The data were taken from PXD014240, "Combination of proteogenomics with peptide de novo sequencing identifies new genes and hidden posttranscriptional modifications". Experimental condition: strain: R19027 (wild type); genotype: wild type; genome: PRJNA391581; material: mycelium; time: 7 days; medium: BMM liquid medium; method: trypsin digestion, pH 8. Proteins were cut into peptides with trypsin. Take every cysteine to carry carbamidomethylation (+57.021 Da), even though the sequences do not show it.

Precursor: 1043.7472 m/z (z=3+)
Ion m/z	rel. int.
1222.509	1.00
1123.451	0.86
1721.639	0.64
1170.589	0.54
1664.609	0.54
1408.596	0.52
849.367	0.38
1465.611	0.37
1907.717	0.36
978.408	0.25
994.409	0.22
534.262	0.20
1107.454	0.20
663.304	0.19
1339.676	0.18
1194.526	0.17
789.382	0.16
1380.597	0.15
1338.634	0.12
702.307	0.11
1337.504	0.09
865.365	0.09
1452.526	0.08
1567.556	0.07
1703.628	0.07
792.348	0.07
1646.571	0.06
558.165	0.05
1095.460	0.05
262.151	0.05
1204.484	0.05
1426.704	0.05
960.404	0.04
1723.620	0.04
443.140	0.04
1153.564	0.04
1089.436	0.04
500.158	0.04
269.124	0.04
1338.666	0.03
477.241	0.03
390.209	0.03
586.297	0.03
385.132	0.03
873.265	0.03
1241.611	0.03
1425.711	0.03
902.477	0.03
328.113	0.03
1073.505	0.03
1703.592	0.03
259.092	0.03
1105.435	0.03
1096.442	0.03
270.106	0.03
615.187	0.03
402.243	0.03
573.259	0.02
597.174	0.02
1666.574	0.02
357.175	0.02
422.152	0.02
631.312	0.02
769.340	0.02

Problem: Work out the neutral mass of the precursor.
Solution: 3128.220 Da, obtained as 3 × (m/z − 1.00728).

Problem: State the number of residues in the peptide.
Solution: Number of residues: 27.

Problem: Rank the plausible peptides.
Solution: TGREEEYEEVWGPDDDDEEGEEGSQSR (confident, 99%)

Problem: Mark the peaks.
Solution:
b10 1222.509
b9 1123.451
y16 1721.639
y15 1664.609
b11 1408.596
y8 849.367
b12 1465.611
y17 1907.717
y9 978.408
b8 994.409
y5 534.262
y10 1107.454
y6 663.304
a10 1194.526
a11 1380.597
b6 702.307
y12 1337.504
b7 865.365
y13 1452.526
y14 1567.556
y16-H2O 1703.628
y7 792.348
internal-PDDDD 558.165
a9 1095.460
y2 262.151
y9-H2O 960.404
internal-PDDD 443.140
y10-H2O 1089.436
y4 477.241
y3 390.209
internal-GPDD 385.132
internal-PDD 328.113
internal-EE 259.092
b9-H2O 1105.435
internal-GPD 270.106
b5 573.259
internal-EEY 422.152